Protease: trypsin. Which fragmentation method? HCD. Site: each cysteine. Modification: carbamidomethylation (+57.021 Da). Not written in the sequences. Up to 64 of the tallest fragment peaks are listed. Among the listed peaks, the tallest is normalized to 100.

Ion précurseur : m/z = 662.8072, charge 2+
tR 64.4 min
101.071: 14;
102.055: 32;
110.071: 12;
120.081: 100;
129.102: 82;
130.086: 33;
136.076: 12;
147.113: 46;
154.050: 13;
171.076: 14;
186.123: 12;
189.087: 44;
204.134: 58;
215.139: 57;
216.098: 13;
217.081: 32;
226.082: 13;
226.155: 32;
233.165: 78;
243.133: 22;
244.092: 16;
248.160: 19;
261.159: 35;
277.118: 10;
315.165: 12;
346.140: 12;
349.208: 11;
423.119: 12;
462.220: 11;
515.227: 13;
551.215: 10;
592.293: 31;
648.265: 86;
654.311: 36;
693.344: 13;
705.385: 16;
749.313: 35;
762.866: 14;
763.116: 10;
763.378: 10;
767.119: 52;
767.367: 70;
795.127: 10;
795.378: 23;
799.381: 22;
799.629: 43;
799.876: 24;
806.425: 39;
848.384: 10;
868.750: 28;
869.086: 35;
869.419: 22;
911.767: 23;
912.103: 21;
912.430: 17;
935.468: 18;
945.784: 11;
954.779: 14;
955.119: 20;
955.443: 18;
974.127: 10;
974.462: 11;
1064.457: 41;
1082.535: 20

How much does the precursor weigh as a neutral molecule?
1323.600 Da; that is (m/z − 1.00728) times 2.

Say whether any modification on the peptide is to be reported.
No modification to report.

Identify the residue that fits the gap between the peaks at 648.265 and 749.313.
That is a gap of 101.048, so it matches threonine (T) (residue mass 101.048).

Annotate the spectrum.
mz,ion
102.06,E immonium
120.08,F immonium
233.17,a2
261.16,b2
423.12,y3
515.23,int. PKCE
551.22,y4
648.27,y5
749.31,y6
848.38,y7
1064.46,y9

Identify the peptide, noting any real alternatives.
1. IFSEVTPKCED | firm

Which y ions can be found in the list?
y3, y4, y5, y6, y7 and y9.

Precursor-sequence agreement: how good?
The m/z calculates to 662.8081, so the error is -1.4 ppm.